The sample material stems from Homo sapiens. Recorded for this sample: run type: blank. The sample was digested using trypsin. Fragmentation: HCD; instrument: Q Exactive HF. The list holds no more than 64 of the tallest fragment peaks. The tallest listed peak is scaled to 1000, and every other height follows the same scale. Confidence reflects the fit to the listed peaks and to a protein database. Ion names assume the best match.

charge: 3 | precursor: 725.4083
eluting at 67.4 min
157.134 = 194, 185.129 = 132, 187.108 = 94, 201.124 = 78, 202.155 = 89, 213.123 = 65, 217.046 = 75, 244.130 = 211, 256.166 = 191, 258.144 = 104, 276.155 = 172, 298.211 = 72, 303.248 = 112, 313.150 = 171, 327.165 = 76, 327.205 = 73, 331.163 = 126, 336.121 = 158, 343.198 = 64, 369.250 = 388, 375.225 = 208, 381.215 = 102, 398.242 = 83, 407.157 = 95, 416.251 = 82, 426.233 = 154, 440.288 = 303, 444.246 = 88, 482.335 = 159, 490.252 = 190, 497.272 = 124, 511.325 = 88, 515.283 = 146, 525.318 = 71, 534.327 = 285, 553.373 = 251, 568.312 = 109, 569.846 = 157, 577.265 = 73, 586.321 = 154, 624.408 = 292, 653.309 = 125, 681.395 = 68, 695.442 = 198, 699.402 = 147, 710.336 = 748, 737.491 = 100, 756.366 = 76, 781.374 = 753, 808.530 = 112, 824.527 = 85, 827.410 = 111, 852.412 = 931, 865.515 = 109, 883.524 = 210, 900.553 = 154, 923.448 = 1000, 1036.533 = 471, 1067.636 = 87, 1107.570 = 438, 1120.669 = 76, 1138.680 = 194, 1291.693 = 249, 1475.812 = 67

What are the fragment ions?
276.155 y2; 375.225 y3; 490.252 y4; 653.309 y5; 710.336 y6; 781.374 y7; 852.412 y8; 923.448 y9; 1036.533 y10; 1107.570 y11; 1291.693 y12; 1475.812 y13; 244.130 b3; 331.163 b4; 444.246 b5; 515.283 b6; 586.321 b7; 699.402 b8; 883.524 b9; 534.327 b10++; 1138.680 b11; 569.846 b11++; 258.144 y2-H2O; 313.150 b4-H2O; 426.233 b5-H2O; 497.272 b6-H2O; 568.312 b7-H2O; 681.395 b8-H2O; 865.515 b9-H2O; 525.318 b10-H2O++; 1120.669 b11-H2O; 416.251 a5; 157.134 internal LA-CO; 185.129 internal LA; 187.108 internal VS; 201.124 internal SL; 256.166 internal K[Propionyl]A; 298.211 internal LK[Propionyl]; 327.205 internal ALAA; 336.121 internal GYD; 343.198 internal SLAA; 369.250 internal K[Propionyl]K[Propionyl]; 407.157 internal AGYD; 440.288 internal K[Propionyl]K[Propionyl]A; 482.335 internal LK[Propionyl]K[Propionyl]; 553.373 internal ALK[Propionyl]K[Propionyl]

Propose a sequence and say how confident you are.
SGVSLAALK[Propionyl]K[Propionyl]ALAAAGYDVEK
Chance of being right: 0.90

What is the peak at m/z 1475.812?
It is y13 at m/z 1475.812: the last 13 residues (KKALAAAGYDVEK), charge 1+.

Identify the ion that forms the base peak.
The signal at m/z 923.448 corresponds to y9, namely the last 9 residues (AAAGYDVEK), charge 1+.